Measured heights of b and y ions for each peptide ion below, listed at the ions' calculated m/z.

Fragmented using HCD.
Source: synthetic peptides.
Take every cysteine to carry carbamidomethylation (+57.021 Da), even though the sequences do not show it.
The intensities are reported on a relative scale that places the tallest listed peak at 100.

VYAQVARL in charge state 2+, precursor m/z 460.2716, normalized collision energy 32
- 263.139	17 b(2)
- 288.203	2 y(2)
- 334.176	2 b(3)
- 359.240	10 y(3)
- 458.309	18 y(4)
- 462.235	1 b(4)
- 586.367	27 y(5)
- 657.404	100 y(6)
- 820.468	28 y(7)

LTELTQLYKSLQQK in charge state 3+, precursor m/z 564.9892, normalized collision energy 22
- 215.139	22 b(2)
- 344.182	2 b(3)
- 457.266	1 b(4)
- 568.327	2 y(9)(2+)
- 603.346	1 y(5)
- 618.851	12 y(10)(2+)
- 675.393	18 y(11)(2+)
- 739.914	100 y(12)(2+)
- 790.438	44 y(13)(2+)

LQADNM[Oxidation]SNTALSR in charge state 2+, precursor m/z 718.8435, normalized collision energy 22
- 175.119	5 y(1)
- 242.150	67 b(2)
- 262.151	26 y(2)
- 313.187	18 b(3)
- 375.235	15 y(3)
- 428.214	11 b(4)
- 446.272	10 y(4)
- 505.240	2 y(9)(2+)
- 542.257	4 b(5)
- 547.320	8 y(5)
- 598.272	36 y(11)(2+)
- 661.363	7 y(6)
- 662.302	24 y(12)(2+)
- 689.292	6 b(6)
- 748.395	23 y(7)
- 776.324	2 b(7)
- 890.367	3 b(8)
- 895.430	10 y(8)
- 991.415	3 b(9)
- 1009.473	20 y(9)
- 1062.452	5 b(10)
- 1124.500	28 y(10)
- 1175.536	8 b(11)
- 1195.537	100 y(11)
- 1262.568	3 b(12)

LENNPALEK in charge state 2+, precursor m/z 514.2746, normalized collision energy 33
- 147.113	27 y(1)
- 243.134	53 b(2)
- 276.155	16 y(2)
- 357.177	6 b(3)
- 389.239	20 y(3)
- 460.277	10 y(4)
- 471.220	5 b(4)
- 557.329	100 y(5)
- 639.310	11 b(6)
- 671.372	25 y(6)
- 785.415	97 y(7)
- 914.458	46 y(8)